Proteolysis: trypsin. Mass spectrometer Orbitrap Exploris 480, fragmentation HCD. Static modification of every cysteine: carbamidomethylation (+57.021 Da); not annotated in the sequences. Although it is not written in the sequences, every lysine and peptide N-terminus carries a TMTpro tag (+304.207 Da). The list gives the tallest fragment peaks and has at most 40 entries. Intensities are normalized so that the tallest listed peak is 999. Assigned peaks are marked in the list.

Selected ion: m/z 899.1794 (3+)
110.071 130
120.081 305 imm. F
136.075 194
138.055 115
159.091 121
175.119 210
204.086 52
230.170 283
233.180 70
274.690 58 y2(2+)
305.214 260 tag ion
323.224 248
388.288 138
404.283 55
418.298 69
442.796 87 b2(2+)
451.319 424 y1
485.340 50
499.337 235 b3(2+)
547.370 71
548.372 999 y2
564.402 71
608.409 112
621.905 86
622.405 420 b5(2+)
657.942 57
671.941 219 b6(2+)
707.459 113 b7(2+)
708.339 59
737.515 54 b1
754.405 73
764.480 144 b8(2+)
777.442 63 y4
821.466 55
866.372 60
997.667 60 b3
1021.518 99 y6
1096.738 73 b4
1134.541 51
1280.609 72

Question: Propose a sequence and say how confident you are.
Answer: {"KFLVFVANFDENDPK": "confident"}

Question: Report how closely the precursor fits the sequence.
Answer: m/z calculated: 899.1807. Resulting error: -1.4 ppm.

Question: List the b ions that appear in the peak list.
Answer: b1, b2, b3, b4, b5, b6, b7 and b8.

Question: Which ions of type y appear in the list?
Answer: y1, y2, y4 and y6.

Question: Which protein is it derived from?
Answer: Rab GDP dissociation inhibitor alpha (GDI1, P31150), residues 142 to 156.